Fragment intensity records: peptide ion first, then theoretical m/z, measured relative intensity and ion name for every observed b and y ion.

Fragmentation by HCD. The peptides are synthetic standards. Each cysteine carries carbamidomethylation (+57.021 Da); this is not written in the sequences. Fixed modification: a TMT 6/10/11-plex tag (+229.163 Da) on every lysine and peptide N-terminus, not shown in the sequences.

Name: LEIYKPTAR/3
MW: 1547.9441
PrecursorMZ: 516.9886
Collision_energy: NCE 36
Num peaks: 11
175.119 67 y1+
343.254 20 b1+
444.257 20 y4+
472.297 33 b2+
482.793 7 y6++
553.355 100 b5++
585.381 20 b3+
603.856 33 y8++
652.405 27 b7++
687.924 33 b8++
748.444 7 b4+

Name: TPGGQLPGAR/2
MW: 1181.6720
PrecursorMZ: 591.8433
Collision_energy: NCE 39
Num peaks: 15
175.119 40 y1+
246.156 2 y2+
331.218 100 b1+
400.230 28 y4+
426.738 8 y9++
485.292 3 b3+
513.314 5 y5+
542.314 5 b4+
641.373 1 y6+
670.372 27 b5+
698.394 3 y7+
783.456 17 b6+
852.469 74 y9+
937.530 2 b8+
1008.568 4 b9+

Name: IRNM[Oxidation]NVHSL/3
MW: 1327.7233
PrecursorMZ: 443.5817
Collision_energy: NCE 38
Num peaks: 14
110.071 100 immonium H
132.102 14 y1+
219.134 18 y2+
250.181 3 b2++
307.203 3 b3++
343.254 3 b1+
356.193 4 y3+
380.720 3 b4++
437.742 42 b5++
487.276 26 b6++
499.355 1 b2+
555.806 4 b7++
874.477 3 b5+
973.545 1 b6+

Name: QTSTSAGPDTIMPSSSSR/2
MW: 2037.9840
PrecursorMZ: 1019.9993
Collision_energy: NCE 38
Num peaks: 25
175.119 22 y1+
262.151 7 y2+
358.229 71 b1+
436.215 7 y4+
459.276 27 b2+
546.308 24 b3+
620.300 56 y6+
647.356 32 b4+
734.388 37 b5+
751.340 32 y7+
805.425 34 b6+
862.447 27 b7+
864.424 15 y8+
965.472 100 y9+
1074.526 37 b9+
1175.574 15 b10+
1177.552 15 y11+
1234.573 27 y12+
1288.658 15 b11+
1305.610 10 y13+
1392.642 12 y14+
1419.699 15 b12+
1493.690 10 y15+
1580.722 7 y16+
1681.770 7 y17+

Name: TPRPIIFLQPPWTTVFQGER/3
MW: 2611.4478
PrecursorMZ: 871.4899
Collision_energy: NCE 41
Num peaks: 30
175.119 74 y1+
181.095 6 y3++
245.124 2 y4++
292.690 8 b3++
304.162 4 y2+
331.218 49 b1+
341.216 4 b4++
361.183 22 y3+
397.758 21 b5++
454.300 34 b6++
489.242 18 y4+
527.834 100 b7++
584.372 79 b3+
610.807 5 y10++
636.310 52 y5+
648.406 91 b9++
659.333 25 y11++
696.932 6 b10++
735.378 29 y6+
794.509 8 b5+
836.426 54 y7+
907.593 22 b6+
937.474 95 y8+
1054.661 37 b7+
1123.553 56 y9+
1167.745 36 b8+
1220.606 89 y10+
1295.804 34 b9+
1317.659 75 y11+
1445.717 5 y12+

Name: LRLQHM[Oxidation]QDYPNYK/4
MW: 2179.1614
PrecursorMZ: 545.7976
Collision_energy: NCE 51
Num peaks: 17
250.181 14 b2++
293.190 7 b5+++
306.723 8 b3++
343.254 7 b1+
370.753 37 b4++
376.276 100 y1+
439.282 97 b5++
499.355 8 b2+
512.800 10 b6++
539.339 53 y2+
576.829 2 b7++
612.439 13 b3+
634.343 9 b8++
653.382 30 y3+
740.498 23 b4+
750.435 10 y4+
877.557 4 b5+

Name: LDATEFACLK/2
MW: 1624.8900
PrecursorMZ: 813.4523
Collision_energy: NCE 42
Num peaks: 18
343.254 39 b1+
376.276 50 y1+
458.281 100 b2+
489.360 20 y2+
529.318 25 b3+
630.366 22 b4+
649.390 23 y3+
720.428 16 y4+
759.409 43 b5+
867.496 12 y5+
906.477 22 b6+
977.514 16 b7+
996.539 5 y6+
1097.586 3 y7+
1137.545 6 b8+
1168.623 5 y8+
1250.629 1 b9+
1283.650 4 y9+